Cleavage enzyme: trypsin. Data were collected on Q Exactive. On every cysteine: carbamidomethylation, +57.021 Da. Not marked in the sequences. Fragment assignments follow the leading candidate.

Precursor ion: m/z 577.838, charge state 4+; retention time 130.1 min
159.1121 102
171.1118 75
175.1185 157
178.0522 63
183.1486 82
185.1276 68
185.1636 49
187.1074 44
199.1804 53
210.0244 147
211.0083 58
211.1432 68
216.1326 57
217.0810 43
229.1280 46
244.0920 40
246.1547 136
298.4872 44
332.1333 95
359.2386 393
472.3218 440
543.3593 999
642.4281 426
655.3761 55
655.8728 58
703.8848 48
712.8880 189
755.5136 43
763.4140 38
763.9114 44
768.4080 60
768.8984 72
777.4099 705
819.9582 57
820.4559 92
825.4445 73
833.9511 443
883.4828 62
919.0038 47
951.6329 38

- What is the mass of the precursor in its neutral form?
  Multiplying (m/z − 1.00728) by 4 gives a neutral mass of 2307.323 Da.

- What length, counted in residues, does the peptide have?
  Residues: 21.

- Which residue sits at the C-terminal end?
  R (arginine).

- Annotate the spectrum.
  [(175.1185, "y_1 +R"), (246.1547, "y_2 +A"), (359.2386, "y_3 +I"), (472.3218, "y_4 +I"), (543.3593, "y_5 +A"), (755.5136, "y_7 +LV"), (216.1326, "b_2 +SK"), (642.4281, "b_6"), (951.6329, "b_9 +PIV"), (655.3761, "b_12^2+ +NED"), (712.8880, "b_13^2+ +D"), (777.4099, "b_14^2+ +E"), (833.9511, "b_15^2+ +L"), (883.4828, "b_16^2+ +V"), (919.0038, "b_17^2+ +A"), (229.1280, "y_2-17"), (703.8848, "b_13-18^2+"), (768.4080, "b_14-18^2+"), (768.8984, "b_14-17^2+"), (825.4445, "b_15-17^2+"), (171.1118, "internal VA"), (183.1486, "internal LP-28"), (185.1276, "internal AI"), (211.1432, "internal LP"), (244.0920, "internal NE"), (655.8728, "b_12^2+ 13C")]

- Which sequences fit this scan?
  SKKGKLPIVNEDDELVAIIAR
P(correct): 0.99

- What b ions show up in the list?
  b2, b6, b9, b12, b13, b14, b15, b16 and b17.